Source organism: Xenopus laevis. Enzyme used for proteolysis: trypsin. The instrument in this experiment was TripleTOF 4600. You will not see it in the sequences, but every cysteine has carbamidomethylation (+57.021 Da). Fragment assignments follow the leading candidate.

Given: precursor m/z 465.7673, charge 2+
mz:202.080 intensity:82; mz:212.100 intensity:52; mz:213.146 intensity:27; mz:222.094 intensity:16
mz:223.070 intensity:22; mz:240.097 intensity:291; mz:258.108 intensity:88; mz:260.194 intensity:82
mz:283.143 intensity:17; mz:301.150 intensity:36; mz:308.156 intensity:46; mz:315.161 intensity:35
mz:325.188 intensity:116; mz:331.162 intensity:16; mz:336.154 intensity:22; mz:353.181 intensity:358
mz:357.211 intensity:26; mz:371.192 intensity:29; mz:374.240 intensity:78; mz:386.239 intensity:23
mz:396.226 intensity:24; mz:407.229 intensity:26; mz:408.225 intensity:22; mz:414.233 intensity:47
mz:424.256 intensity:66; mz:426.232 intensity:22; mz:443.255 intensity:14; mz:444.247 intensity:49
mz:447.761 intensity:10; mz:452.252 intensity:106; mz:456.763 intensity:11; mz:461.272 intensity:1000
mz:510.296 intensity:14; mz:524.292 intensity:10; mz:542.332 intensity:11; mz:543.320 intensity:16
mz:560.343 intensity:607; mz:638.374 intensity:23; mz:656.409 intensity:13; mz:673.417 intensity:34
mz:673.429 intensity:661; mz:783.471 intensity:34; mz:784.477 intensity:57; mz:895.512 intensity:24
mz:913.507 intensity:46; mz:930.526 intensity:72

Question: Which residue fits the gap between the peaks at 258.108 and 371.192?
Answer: The two peaks differ by 113.084; this matches leucine or isoleucine (L/I), residue mass 113.084.

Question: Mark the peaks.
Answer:
y(2) +LK 260.194
y(3) +N 374.240
y(4) +S 461.272
y(5) +V 560.343
y(6) +L 673.429
b(2) +EQ 258.108
b(3) +L 371.192
y(3)-NH3 357.211
y(4)-H2O 443.255
y(4)-NH3 444.247
y(5)-H2O 542.332
y(5)-NH3 543.320
y(6)-NH3 656.409
y(7)-H2O 783.471
b(2)-H2O 240.097
b(3)-H2O 353.181
b(4)-H2O 452.252
p-H2O++ 456.763
p 930.526
int. SN 202.080
int. VSN-H2O 283.143
int. VSN 301.150
int. LVSN 414.233

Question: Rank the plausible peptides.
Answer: EQLVSNLK (near certain, 99%)